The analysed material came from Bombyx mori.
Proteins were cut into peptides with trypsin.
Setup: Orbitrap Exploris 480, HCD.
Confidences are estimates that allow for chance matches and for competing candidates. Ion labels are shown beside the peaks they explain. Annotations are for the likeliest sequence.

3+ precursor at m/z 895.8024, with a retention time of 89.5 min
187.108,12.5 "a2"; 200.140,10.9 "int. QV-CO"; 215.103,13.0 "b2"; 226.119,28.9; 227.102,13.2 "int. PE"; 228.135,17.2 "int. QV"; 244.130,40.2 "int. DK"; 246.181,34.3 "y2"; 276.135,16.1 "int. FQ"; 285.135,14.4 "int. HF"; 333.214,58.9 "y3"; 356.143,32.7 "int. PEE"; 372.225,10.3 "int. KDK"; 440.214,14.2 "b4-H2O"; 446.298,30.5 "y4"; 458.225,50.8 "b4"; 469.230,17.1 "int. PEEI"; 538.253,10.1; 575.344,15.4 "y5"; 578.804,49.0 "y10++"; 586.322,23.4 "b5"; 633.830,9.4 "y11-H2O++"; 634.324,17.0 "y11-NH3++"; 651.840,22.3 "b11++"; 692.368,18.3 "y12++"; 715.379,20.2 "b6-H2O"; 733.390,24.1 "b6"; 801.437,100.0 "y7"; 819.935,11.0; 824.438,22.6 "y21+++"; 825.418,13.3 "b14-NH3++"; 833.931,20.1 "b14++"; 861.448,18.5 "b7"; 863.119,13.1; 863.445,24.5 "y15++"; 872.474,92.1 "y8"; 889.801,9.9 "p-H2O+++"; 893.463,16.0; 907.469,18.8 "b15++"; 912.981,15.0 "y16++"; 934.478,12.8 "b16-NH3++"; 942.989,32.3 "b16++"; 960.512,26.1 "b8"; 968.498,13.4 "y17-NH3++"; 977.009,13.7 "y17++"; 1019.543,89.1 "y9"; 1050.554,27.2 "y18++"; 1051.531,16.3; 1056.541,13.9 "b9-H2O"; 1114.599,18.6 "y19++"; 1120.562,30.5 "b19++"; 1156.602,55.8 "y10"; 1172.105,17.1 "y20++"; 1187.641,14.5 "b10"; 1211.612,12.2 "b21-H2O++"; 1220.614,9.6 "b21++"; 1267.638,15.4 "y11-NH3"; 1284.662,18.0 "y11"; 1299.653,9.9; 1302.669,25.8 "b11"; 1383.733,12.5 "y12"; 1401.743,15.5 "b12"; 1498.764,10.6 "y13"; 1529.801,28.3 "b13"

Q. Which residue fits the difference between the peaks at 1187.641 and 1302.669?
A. gap=115.028; residue=aspartate (D); residue mass=115.027

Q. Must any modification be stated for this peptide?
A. No modifications to list.

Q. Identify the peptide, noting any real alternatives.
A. VDKDKFQVNLDVQHFAPEEISVK (99%)